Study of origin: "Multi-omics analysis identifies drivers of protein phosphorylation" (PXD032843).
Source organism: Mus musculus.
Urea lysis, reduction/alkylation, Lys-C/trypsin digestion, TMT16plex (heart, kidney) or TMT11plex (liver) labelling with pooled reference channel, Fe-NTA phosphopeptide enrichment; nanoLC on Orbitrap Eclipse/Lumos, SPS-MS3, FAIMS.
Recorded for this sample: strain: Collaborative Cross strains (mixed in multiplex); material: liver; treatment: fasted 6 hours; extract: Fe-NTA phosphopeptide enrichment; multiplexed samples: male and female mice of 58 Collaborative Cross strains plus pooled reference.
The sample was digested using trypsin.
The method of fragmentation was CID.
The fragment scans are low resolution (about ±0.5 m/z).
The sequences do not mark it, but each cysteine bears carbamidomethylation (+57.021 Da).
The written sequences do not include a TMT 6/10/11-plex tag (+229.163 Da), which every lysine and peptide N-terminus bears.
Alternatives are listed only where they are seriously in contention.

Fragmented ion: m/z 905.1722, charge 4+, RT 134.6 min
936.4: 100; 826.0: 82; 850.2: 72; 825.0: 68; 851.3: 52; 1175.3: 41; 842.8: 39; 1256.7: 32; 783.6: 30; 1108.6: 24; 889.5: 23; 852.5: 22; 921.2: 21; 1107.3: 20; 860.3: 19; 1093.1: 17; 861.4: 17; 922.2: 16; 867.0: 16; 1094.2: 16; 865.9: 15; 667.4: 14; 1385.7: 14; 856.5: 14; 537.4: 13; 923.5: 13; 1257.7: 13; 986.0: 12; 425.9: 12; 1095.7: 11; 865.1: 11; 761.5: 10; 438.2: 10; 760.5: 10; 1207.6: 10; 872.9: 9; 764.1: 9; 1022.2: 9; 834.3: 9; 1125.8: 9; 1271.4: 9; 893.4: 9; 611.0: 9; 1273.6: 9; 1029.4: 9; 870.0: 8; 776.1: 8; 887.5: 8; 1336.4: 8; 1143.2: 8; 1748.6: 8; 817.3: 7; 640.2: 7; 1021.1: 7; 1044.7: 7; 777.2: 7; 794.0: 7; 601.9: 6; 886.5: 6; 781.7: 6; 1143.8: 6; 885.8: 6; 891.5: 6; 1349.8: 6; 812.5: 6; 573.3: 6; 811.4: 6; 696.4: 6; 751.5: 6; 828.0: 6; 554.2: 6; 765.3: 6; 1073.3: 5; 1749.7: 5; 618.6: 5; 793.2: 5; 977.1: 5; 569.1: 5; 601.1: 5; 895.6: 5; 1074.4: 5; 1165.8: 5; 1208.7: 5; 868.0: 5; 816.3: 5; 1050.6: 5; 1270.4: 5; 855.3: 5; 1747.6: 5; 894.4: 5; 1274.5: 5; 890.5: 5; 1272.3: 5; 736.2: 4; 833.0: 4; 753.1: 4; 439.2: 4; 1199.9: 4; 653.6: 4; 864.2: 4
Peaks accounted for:
y15^2+: 936.4
y7: 850.2
b11^2+: 825.0
y8: 921.2
y9: 1107.3
b16^2+: 1093.1
b8^2+: 667.4
b6^2+: 537.4
y16^2+: 986.0
y7^2+: 425.9
b10^2+: 760.5
b7^2+: 611.0
b15^2+: 1029.4
y5: 640.2
b6: 1073.3
y4: 569.1
y10: 1270.4
b12: 1747.6
y6-NH3: 736.2
y6: 753.1
ID: LRSY[+79.9663]EDM[+15.9949]IGEEVPPDQYYWAPLAQHER
Estimated confidence: moderate, 75%
Alternative assignments: LRS[+79.9663]YEDM[+15.9949]IGEEVPPDQYYWAPLAQHER, very weak, 20%
Observed mass: 3616.660 Da